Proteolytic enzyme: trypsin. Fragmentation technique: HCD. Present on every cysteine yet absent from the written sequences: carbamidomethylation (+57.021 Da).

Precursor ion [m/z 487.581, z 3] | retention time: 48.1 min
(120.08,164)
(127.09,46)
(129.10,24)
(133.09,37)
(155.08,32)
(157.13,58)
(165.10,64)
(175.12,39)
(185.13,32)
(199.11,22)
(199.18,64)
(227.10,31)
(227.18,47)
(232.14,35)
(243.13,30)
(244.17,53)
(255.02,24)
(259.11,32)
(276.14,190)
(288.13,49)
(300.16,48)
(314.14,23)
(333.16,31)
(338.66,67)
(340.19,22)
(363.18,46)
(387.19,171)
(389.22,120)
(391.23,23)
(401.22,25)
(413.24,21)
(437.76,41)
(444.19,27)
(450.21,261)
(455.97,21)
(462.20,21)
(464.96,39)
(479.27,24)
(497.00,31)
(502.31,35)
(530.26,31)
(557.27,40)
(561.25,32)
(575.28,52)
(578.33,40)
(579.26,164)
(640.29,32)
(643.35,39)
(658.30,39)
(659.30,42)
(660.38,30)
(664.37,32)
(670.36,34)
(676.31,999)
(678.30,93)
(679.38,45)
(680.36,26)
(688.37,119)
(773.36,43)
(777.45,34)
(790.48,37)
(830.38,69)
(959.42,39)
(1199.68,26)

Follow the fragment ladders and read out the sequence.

Precursor m/z 487.581 at 3+ works out to 1459.721 Da neutral mass.

y series, read from the C-terminus, beginning at water plus a proton (19.018):
y1 175.12: +156.10 = R
y2 232.14: +57.02 = G
y3 363.18: +131.04 = M
y4 450.21: +87.03 = S
y5 579.26: +129.05 = E
y6 676.31: +97.05 = P
y7 773.36: +97.05 = P
y8 830.38: +57.02 = G
y9 959.42: +129.04 = E
From the last y ion to the whole peptide (MH+): 501.31 = a gap of unknown composition

b ladder, starting at 1.007 for a proton, read from the N-terminus:
b2 276.14: +275.13 = perhaps F + Q, or K + M(+15.99) (order unknown)
b3 389.22: +113.08 = L/I
b4 502.31: +113.09 = L/I
b? 688.37: +186.06 = perhaps W, or A + D, or E + G (order unknown)

The steps fix [275.13]LLEGPPESMGR, where a mass stands for residues that they leave open. Read L as L or I.

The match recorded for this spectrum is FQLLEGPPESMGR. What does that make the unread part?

275.13: FQ, 275.127 by calculation
Whole peptide: calculated 1459.713 Da, measured 1459.721.

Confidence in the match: very strong, 99%
What each peak is: 175.12: y1, 232.14: y2, 363.18: y3, 450.21: y4, 579.26: y5, 676.31: y6, 338.66: y6 2+, 773.36: y7, 387.19: y7 2+, 830.38: y8, 959.42: y9, 276.14: b2, 389.22: b3, 502.31: b4, 688.37: b6, 561.25: y5-H2O, 658.30: y6-H2O, 259.11: b2-NH3, 670.36: b6-H2O, 660.38: a6, 127.09: int(GP-CO), 155.08: int(GP), 199.11: int(PE-CO), 199.18: int(LL-CO), 227.10: int(PE), 227.18: int(LL), 243.13: int(LE), 300.16: int(LEG), 314.14: int(PES), 413.24: int(LLEG), 120.08: immonium F